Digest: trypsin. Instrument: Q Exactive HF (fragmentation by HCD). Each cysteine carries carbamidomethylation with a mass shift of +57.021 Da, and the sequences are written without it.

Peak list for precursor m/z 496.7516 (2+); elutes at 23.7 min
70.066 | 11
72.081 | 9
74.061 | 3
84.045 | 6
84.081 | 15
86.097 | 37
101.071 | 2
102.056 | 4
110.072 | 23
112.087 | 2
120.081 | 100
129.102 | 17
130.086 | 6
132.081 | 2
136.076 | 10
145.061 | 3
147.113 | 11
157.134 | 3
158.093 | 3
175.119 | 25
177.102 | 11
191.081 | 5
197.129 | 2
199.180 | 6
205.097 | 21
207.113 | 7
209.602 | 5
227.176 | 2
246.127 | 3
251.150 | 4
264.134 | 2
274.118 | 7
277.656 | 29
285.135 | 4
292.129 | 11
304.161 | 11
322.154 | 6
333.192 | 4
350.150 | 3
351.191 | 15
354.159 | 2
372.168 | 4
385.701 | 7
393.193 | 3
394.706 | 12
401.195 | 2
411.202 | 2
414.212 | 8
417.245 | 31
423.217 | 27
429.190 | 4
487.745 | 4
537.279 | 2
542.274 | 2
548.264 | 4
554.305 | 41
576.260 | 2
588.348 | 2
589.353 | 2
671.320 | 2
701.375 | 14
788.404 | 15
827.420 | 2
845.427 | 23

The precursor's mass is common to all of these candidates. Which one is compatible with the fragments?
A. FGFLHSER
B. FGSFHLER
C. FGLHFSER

Option B, FGSFHLER.

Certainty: 0.99
Peak labels: Imm-E-H2O at 84.045; Imm-L/I at 86.097; Imm-E at 102.056; Imm-H at 110.072; Imm-R-NH3 at 112.087; Imm-F at 120.081; internal GS at 145.061; y1-NH3 at 158.093; y1 at 175.119; a2 at 177.102; b2 at 205.097; internal HL at 251.150; a3 at 264.134; b3-H2O at 274.118; y4++ at 277.656; internal FH at 285.135; b3 at 292.129; y2 at 304.161; y5++ at 351.191; internal SFH-H2O at 354.159; internal SFH at 372.168; y6-H2O++ at 385.701; y6++ at 394.706; y7-H2O++ at 414.212; y3 at 417.245; y7++ at 423.217; internal GSFH at 429.190; precursor-H2O++ at 487.745; y4-NH3 at 537.279; a5 at 548.264; y4 at 554.305; b5 at 576.260; y5 at 701.375; y6 at 788.404; y7-H2O at 827.420; y7 at 845.427